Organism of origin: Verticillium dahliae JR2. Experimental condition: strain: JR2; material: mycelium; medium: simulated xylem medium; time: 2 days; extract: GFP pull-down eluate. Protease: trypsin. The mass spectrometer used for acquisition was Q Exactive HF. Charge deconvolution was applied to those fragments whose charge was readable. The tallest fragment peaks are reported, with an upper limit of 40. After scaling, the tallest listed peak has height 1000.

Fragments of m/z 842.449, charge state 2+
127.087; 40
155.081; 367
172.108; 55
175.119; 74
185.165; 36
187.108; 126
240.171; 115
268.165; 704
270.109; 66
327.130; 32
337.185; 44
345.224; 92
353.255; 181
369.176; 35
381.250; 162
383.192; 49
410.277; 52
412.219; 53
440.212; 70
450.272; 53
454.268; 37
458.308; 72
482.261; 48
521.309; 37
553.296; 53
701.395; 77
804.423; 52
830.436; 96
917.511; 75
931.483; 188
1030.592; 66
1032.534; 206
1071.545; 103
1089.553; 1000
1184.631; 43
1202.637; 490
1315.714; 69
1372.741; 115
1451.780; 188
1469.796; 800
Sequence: DVPGLLGTTENELGIR
Match confidence: almost certain
Mods: none | Elemental formula: C72H122N20O26 | Calculated mass: 1682.8839 Da | Share of listed intensity explained: 83% | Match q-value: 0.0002 | Neutral mass: 1682.883 Da | Order not fixed by the main ion series: D1-V2, N11-E12, G14-I15
Identified fragments:
m/z 1089.55: y10
m/z 1469.80: y14
m/z 268.17: int(PGL)
m/z 1202.64: y11
m/z 155.08: int(PG)
m/z 1032.53: y9
m/z 931.48: y8
m/z 1451.78: y14-H2O
m/z 381.25: int(PGLL)
m/z 187.11: a2
m/z 1372.74: y13
m/z 1071.55: y10-H2O
m/z 830.44: y7
m/z 345.22: y3
m/z 701.40: y6
m/z 175.12: y1
m/z 458.31: y4
m/z 1315.71: y12
m/z 482.26: b5
m/z 1184.63: y11-H2O
m/z 127.09: int(PG-CO)
m/z 454.27: a5
m/z 369.18: b4